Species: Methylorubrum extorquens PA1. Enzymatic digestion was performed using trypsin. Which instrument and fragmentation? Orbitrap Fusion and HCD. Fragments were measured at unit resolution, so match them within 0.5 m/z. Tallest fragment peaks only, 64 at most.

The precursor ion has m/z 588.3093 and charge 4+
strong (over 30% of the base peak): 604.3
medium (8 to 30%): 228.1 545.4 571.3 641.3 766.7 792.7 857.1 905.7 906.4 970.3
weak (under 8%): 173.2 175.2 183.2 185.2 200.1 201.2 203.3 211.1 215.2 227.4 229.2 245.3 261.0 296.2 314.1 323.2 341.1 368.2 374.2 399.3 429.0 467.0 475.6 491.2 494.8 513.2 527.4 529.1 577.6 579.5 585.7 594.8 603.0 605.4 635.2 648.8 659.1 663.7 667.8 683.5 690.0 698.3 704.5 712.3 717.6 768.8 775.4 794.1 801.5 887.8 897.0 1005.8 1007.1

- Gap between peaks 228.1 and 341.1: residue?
  The distance between the peaks is 113.0, which fits the residue mass of leucine or isoleucine (L/I), 113.1.

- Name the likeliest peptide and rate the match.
  1. LNIAEPESTAHYHGLIEATKR 99%

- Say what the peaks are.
  175.2 is y1, 200.1 is a2, 228.1 is b2, 341.1 is b3, 545.4 is b15 3+, 604.3 is y5, 605.4 is y5 13C, 792.7 is y14 2+, 857.1 is y15 2+, 905.7 is y16 2+, 970.3 is y17 2+

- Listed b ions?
  b2, b3 and b15.

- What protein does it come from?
  Gamma-glutamyltransferase (KEC54_05900, A0AAX3WKK1), residues 271 to 291 (other genes whose proteins hold it: 1).

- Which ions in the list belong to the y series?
  y1, y5, y14, y15, y16 and y17.